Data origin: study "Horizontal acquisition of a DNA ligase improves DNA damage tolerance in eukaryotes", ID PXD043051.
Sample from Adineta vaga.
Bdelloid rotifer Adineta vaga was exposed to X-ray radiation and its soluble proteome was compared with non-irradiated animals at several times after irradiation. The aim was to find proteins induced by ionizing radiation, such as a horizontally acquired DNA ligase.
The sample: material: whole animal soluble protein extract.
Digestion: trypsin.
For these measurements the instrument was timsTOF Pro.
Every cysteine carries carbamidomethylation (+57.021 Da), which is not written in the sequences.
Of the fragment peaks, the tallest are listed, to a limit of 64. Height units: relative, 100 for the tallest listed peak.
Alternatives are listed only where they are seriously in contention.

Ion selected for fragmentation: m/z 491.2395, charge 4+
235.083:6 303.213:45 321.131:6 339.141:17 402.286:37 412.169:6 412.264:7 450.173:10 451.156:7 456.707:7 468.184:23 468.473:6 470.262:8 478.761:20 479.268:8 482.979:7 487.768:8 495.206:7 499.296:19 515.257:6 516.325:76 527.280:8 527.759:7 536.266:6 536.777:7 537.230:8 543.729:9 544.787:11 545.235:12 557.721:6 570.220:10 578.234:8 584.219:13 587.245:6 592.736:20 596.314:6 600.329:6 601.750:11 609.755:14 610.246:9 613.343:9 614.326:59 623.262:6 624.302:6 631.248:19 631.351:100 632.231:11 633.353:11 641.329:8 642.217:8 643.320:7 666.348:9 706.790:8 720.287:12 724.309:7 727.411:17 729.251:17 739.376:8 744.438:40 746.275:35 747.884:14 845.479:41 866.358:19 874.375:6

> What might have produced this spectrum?
NHSEYDKNETIDNVKR (99%)

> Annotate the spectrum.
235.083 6 b2-17
303.213 45 y2
321.131 6 b3-18
339.141 17 b3
402.286 37 y3
412.169 6 ?
412.264 7 ?
450.173 10 b4-18
451.156 7 b4-17
456.707 7 ?
468.184 23 b4
468.473 6 ?
470.262 8 ?
478.761 20 y8-18^2+
479.268 8 ?
482.979 7 ?
487.768 8 y8^2+
495.206 7 ?
499.296 19 y4-17
515.257 6 ?
516.325 76 y4
527.280 8 ?
527.759 7 ?
536.266 6 ?
536.777 7 ?
537.230 8 ?
543.729 9 ?
544.787 11 y9^2+
545.235 12 ?
557.721 6 ?
570.220 10 ?
578.234 8 ?
584.219 13 ?
587.245 6 ?
592.736 20 ?
596.314 6 ?
600.329 6 y10-17^2+
601.750 11 ?
609.755 14 b10^2+
610.246 9 ?
613.343 9 y5-18
614.326 59 y5-17
623.262 6 ?
624.302 6 ?
631.248 19 b5
631.351 100 y5
632.231 11 ?
633.353 11 ?
641.329 8 ?
642.217 8 ?
643.320 7 ?
666.348 9 y11^2+
706.790 8 ?
720.287 12 ?
724.309 7 ?
727.411 17 y6-17
729.251 17 b6-17
739.376 8 y12-17^2+
744.438 40 y6
746.275 35 b6
747.884 14 y12^2+
845.479 41 y7
866.358 19 ?
874.375 6 b7

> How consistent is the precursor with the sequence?
Compared with the calculated m/z (491.2382), the error amounts to +2.6 ppm.

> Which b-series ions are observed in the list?
b3, b4, b5, b6, b7 and b10.

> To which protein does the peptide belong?
E1 ubiquitin-activating enzyme (IZO911_LOCUS38527, A0A815JJC3, Adineta steineri), residues 765 to 780; number of other genes with the same peptide: 4.

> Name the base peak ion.
m/z: 631.351 | Ion: y5 | Description: the last 5 residues (DNVKR), charge 1+